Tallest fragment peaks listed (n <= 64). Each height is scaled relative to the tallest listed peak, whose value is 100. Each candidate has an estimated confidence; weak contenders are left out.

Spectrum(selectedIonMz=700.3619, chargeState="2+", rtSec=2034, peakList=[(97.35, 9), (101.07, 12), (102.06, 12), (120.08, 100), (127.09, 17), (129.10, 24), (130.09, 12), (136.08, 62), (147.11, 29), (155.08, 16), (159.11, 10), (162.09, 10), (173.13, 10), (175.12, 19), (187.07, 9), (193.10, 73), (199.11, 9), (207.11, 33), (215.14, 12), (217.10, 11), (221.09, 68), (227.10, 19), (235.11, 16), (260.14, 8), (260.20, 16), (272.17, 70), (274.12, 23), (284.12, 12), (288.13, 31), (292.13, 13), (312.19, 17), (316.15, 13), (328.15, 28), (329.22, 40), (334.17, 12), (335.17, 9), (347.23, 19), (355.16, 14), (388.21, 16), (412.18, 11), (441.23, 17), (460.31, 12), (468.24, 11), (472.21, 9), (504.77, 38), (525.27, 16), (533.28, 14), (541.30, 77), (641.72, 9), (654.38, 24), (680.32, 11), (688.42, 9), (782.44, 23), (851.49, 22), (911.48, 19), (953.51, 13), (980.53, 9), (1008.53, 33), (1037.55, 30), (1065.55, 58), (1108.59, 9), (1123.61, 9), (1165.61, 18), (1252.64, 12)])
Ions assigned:
147.11 y1 +K
260.20 y2 +I
347.23 y3 +S
460.31 y4 +L
688.42 y6 +DI
851.49 y7 +Y
980.53 y8 +E
1037.55 y9 +G
1108.59 y10 +A
1165.61 y11 +G
1252.64 y12 +S
235.11 b2 +FS
292.13 b3 +G
129.10 y1-H2O
130.09 y1-NH3
329.22 y3-H2O
217.10 b2-H2O
274.12 b3-H2O
207.11 a2
102.06 imm. E
120.08 imm. F
136.08 imm. Y
Peptide: FSGAGEYDILSIK, 0.99
Mods: none
Formula: C64H98N14O21
Precursor error: +4.4 ppm
Backbone bonds with an ion: 11 of 12
Order not shown by the fragments: D8-I9

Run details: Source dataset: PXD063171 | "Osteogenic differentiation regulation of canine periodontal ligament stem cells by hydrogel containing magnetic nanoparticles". Material from Canis lupus lupus was analysed. Experimental condition: material: periodontal ligament stem cells. Enzymatic digestion was performed using trypsin. Which instrument? Q Exactive.